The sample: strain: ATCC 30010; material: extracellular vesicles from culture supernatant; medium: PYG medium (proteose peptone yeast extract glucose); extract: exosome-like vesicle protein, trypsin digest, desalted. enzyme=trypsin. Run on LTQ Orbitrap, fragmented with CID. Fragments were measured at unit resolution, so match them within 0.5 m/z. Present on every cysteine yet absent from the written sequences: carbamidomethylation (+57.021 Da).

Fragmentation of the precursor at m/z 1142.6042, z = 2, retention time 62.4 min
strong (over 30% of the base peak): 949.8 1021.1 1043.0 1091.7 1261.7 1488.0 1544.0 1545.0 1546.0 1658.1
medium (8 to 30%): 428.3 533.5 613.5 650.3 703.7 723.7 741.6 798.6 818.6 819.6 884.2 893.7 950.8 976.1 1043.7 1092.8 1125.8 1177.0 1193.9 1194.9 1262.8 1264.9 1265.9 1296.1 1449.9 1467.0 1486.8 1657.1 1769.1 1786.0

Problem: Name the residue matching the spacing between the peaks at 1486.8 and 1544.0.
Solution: The gap equals 57.2 and corresponds to glycine (G), which has a residue mass of 57.0.

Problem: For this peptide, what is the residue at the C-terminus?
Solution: Lysine, i.e. K.

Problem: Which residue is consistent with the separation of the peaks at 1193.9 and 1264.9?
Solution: The peaks are 71.0 apart, matching alanine (A) with residue mass 71.0.

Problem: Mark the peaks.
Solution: 533.5 (y5), 703.7 (y7), 818.6 (y8), 1091.7 (y11), 1261.7 (y13), 1486.8 (y15), 1544.0 (y16), 1657.1 (y17), 1043.0 (y20^2+), 741.6 (b6), 798.6 (b7), 1193.9 (b11), 1264.9 (b12), 1467.0 (b14), 884.2 (y18-18^2+), 723.7 (b6-18), 1449.9 (b14-17), 949.8 (y9 or y19^2+), 819.6 (y8 isotope), 1092.8 (y11 isotope), 1194.9 (b11 isotope), 1262.8 (y13 isotope)

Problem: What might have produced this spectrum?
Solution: TVWLQLGPQGIAAMDAVTGEVK
Conf.: 0.99
Also possible: none close

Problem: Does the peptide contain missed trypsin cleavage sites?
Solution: No.

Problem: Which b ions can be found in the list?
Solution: b6, b7, b11, b12 and b14.

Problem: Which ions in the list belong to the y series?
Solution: y5, y7, y8, y11, y13, y15, y16, y17 and y20.

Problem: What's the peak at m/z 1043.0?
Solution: The peak at m/z 1043.0 is y20^2+: the last 20 residues (WLQLGPQGIAAMDAVTGEVK), charge 2+.